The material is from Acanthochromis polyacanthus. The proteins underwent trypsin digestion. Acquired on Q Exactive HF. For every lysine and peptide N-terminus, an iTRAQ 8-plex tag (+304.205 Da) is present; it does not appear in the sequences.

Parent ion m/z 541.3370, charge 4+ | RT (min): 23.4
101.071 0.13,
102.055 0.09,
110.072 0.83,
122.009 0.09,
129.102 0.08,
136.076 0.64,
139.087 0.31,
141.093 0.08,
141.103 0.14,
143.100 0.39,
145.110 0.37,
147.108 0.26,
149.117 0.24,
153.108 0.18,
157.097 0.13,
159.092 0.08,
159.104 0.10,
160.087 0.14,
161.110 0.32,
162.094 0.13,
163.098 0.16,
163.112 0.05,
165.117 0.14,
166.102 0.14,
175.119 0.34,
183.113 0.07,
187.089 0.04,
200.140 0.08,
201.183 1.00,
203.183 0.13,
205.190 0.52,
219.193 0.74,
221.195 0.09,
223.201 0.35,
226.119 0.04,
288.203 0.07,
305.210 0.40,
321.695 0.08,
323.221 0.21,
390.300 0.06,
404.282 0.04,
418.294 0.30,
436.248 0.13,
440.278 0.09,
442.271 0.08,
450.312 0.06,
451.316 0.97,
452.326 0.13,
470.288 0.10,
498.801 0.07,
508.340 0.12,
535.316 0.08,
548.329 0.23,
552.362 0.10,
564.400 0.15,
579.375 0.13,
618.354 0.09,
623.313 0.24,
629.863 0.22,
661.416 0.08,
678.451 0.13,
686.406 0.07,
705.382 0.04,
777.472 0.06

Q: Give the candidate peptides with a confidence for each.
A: KSDGVYIINLK - high

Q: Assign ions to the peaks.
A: 451.316 = y1 | 564.400 = y2 | 470.288 = b3++ | 498.801 = b4++ | 548.329 = b5++ | 629.863 = b6++ | 686.406 = b7++ | 661.416 = y3-NH3 | 136.076 = imm(Y) | 305.210 = whole tag

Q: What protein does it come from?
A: Small ribosomal subunit protein uS2 (RPSA, A0A3Q1EU02), residues 42 to 52.